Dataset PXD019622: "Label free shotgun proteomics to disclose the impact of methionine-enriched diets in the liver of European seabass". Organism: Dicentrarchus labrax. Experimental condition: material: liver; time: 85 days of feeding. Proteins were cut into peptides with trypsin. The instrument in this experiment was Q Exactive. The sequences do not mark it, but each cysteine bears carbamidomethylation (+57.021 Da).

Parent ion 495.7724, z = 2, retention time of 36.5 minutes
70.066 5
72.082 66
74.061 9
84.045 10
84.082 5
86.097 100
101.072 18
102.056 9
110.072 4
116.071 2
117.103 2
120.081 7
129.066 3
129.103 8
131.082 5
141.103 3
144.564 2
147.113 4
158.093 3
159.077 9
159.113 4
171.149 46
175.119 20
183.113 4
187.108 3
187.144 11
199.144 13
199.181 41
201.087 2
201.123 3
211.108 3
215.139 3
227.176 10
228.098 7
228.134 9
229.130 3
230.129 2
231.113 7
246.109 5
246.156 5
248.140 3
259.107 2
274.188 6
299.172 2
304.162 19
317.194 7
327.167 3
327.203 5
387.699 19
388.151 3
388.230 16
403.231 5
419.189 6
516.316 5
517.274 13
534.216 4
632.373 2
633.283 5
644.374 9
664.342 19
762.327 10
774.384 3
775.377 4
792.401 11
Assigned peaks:
mz,ion
175.12,y1 +R
246.16,y2 +A
317.19,y3 +A
388.23,y4 +A
517.27,y5 +E
664.34,y6 +F
792.40,y7 +Q
199.14,b2 +VV
327.20,b3 +Q
158.09,y1-NH3
229.13,y2-NH3
774.38,y7-H2O
775.38,y7-NH3
387.70,y7-H2O++
171.15,a2
419.19,internal-FEAA
72.08,imm V
84.05,imm E-H2O
101.07,imm Q
102.06,imm E
120.08,imm F
Peptide call: VVQFEAAAR
Probability: 0.99
Modifications: none | Elemental formula: C44H71N13O13 | Precursor mass error: +0.8 ppm | Backbone bonds with an ion: 7 of 8 | Order not shown by the fragments: none
Likely co-fragmented peptide: TGSVQLEVR (2+), giving b2 159.08, b3 246.11, y2 274.19, y3 403.23, y4 516.32, y5 644.37